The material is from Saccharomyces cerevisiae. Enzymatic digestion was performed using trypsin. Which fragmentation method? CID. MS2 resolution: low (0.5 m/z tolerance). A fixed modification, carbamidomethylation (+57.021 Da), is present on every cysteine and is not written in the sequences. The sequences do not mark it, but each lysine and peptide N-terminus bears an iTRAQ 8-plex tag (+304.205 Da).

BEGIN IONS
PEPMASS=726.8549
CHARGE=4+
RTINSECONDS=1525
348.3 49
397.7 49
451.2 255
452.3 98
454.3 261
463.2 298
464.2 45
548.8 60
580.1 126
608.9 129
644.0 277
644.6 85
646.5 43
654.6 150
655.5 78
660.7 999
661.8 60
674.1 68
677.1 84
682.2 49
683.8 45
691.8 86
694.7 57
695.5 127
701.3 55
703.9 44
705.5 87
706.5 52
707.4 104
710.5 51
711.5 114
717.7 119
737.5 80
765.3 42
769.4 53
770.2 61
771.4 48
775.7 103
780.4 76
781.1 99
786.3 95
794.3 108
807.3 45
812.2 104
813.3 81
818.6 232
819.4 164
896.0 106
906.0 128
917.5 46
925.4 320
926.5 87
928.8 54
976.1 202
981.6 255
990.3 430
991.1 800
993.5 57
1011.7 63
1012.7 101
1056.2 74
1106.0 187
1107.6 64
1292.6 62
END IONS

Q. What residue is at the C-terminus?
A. K, lysine.

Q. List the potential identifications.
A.
1. YQDTIPAWCTHICCVDEK (prob. 0.99)

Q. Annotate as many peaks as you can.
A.
m/z 348.3: y3^2
m/z 397.7: y4^2
m/z 451.2: y1
m/z 452.3: y1 isotope
m/z 580.1: y2
m/z 660.7: y13^3
m/z 695.5: y3
m/z 711.5: b3 or b9-H2O^2
m/z 794.3: y4
m/z 812.2: b4
m/z 896.0: b12^2
m/z 925.4: b5
m/z 926.5: b5 isotope
m/z 976.1: b13^2
m/z 981.6: y13-H2O^2
m/z 990.3: y13^2
m/z 1056.2: b14^2

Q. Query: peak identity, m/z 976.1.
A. You are looking at b13^2 at m/z 976.1, which corresponds to the first 13 residues (YQDTIPAWCTHIC), charge 2+.

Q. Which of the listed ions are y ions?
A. y1, y2, y3, y4 and y13.

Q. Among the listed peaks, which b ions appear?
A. b4, b5, b12, b13 and b14.

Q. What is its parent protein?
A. Uncharacterized ABC transporter ATP-binding protein YDR061W (YDR061W, Q12298), residues 224 to 241.